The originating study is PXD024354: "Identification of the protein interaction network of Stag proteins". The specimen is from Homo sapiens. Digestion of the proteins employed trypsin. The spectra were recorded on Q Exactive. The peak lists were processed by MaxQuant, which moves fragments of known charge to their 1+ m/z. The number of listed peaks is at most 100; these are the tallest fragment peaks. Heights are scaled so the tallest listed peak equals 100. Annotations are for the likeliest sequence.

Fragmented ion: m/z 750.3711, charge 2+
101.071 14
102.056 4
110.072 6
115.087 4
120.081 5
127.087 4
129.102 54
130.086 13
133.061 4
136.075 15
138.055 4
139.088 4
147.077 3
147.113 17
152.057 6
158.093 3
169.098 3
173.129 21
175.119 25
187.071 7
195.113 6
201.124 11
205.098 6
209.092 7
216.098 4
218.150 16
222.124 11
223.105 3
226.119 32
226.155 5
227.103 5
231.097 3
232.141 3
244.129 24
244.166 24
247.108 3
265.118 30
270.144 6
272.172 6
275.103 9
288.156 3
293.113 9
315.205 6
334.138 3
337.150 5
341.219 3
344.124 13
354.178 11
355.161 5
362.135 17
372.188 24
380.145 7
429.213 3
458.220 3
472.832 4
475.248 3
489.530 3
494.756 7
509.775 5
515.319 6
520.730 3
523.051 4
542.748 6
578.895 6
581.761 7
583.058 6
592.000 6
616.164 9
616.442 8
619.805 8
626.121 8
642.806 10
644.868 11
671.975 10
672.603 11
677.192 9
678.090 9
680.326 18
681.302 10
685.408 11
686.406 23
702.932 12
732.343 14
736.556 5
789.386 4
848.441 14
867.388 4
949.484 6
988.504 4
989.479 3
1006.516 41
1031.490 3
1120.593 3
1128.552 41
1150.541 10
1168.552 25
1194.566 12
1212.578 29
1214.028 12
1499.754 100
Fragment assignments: 147.113 -> y1 +K, 244.166 -> y2 +P, 315.205 -> y3 +A, 515.319 -> y5 +LS, 1128.552 -> y11, 244.129 -> b2 +DK, 372.188 -> b3 +Q, 129.102 -> y1-H2O, 130.086 -> y1-NH3, 226.155 -> y2-H2O, 619.805 -> y12-H2O^2, 226.119 -> b2-H2O, 227.103 -> b2-NH3, 354.178 -> b3-H2O, 355.161 -> b3-NH3, 101.071 -> Imm-Q, 102.056 -> Imm-E
Candidates:
1. DKQPGETNDLSAPK, high
Modified residues: none; Molecular formula: C62H102N18O25; Calculated mass: 1498.7264 Da; Backbone bonds with an ion: 6 of 13; Protein match: Isoform 4 of Transcription factor 7-like 2 (TCF7L2, Q9NQB0-4); Residues whose order the peaks leave open: D1-K2, P4-D9, L10-S11